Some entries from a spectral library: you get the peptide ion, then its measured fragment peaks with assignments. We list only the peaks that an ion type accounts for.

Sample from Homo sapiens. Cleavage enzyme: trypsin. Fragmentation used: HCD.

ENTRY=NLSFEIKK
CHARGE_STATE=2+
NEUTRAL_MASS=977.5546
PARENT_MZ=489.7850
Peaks
751.4351 = 100% y6
200.1395 = 88% a2
228.1344 = 29% b2
664.4031 = 18% y5
183.1130 = 15% internal-LS-H2O
364.1505 = 10% internal-SFE
129.1024 = 10% y1-H2O
147.1129 = 7% y1
477.2351 = 7% internal-LSFE
388.2921 = 7% y3
275.2079 = 7% y2
481.2733 = 6% p-NH3 2+
242.1863 = 5% internal-IK
207.1129 = 4% internal-SF-CO
211.1078 = 4% b2-NH3
315.1658 = 4% b3
517.3353 = 4% y4
235.1077 = 4% internal-SF
864.5192 = 4% y7
733.4236 = 4% y6-H2O
130.0865 = 3% y1-NH3
432.7628 = 3% y7 2+
297.1558 = 3% b3-H2O
120.0811 = 3% F immonium
480.7822 = 2% p-H2O 2+
591.2748 = 2% b5
499.3236 = 2% y4-H2O
277.1178 = 2% internal-FE
257.1967 = 2% y2-H2O
704.3573 = 1% b6
201.1235 = 1% internal-LS
390.2011 = 1% internal-FEI
574.2521 = 1% b5-NH3
686.3459 = 1% b6-H2O
Confidence in the match: confident

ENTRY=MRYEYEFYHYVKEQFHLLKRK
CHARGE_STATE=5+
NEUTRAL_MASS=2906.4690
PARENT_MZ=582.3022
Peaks
580.2546 = 100% b4
136.0756 = 97% Y immonium
576.0017 = 51% y13 3+
679.3792 = 49% y15 3+
743.3168 = 42% b5
794.9689 = 35% y12 2+
872.3592 = 33% b6
630.3565 = 31% y14 3+
120.0809 = 28% F immonium
544.3928 = 27% y4
722.3943 = 25% y16 3+
110.0715 = 25% H immonium
301.1292 = 24% internal-YH
657.4762 = 21% y5
713.4373 = 20% y11 2+
579.1006 = 18% p-NH3 5+ iso1
552.2595 = 18% a4
578.8987 = 18% p-NH3 5+
288.1486 = 16% b2
663.9045 = 16% y10 2+
579.2997 = 15% p-NH3 5+ iso2
599.8566 = 15% y9 2+
129.1022 = 15% y1-H2O
271.1220 = 15% b2-NH3
431.3084 = 15% y3
777.0824 = 14% y17 3+ iso1
751.3392 = 14% b16 3+ iso1
863.4982 = 13% y13 2+
448.1972 = 12% internal-FYH
451.2125 = 11% b3
293.1127 = 11% internal-YE
794.5369 = 10% y6
265.1179 = 10% internal-YE-CO
578.7012 = 9% p-H2O 5+
273.1349 = 9% internal-YH-CO
776.7466 = 8% y17 3+
751.0065 = 8% b16 3+
397.7709 = 8% y6 2+
530.3155 = 8% y12 3+
303.2136 = 7% y2
290.6306 = 7% b4 2+
715.3226 = 7% a5
1182.4861 = 7% b8
Confidence in the match: confident

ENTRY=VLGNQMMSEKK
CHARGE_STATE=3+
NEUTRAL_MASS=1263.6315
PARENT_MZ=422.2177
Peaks
129.1022 = 100% y1-H2O
185.1646 = 96% a2
526.7449 = 74% y9 2+
583.2870 = 62% y10 2+
147.1123 = 57% y1
622.3154 = 54% y5
130.0860 = 48% y1-NH3
753.3603 = 48% y6
275.2073 = 45% y2
491.2802 = 32% y4
300.1299 = 31% internal-GNQ
864.3981 = 30% y7-NH3
518.2322 = 27% y9-NH3 2+
213.1602 = 14% b2
604.3064 = 9% y5-H2O
Confidence in the match: confident